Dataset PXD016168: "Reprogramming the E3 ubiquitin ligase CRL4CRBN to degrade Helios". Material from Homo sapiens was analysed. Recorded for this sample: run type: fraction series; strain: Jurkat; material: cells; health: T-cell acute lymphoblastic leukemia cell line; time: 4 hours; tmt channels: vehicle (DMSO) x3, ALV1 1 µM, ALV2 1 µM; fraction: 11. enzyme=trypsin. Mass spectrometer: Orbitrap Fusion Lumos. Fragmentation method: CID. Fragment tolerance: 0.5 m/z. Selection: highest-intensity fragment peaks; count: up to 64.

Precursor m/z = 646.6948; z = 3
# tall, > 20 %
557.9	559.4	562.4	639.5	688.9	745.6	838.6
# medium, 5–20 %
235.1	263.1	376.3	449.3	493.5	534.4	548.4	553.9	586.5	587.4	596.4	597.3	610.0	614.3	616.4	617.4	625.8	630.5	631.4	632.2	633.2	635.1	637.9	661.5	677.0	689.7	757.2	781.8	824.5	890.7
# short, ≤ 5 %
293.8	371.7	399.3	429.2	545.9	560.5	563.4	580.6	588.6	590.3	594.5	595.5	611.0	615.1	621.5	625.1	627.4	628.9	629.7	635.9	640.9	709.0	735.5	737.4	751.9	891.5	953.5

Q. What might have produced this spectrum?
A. YVWLVYEQDRPLK(+229.16) (confident, 99%)

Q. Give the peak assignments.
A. y11++ at 838.6; y9++ at 688.9; y8++ at 639.5; y11+++ at 559.4; y10++ at 745.6; y7++ at 557.9; b4+ at 562.4; y3+ at 586.5; b3+ at 449.3; y6++ at 493.5; b5+ at 661.5; b10++ at 677.0; y1+ at 376.3; b6+ at 824.5; b2+ at 263.1; b7+ at 953.5; b4+ isotope at 563.4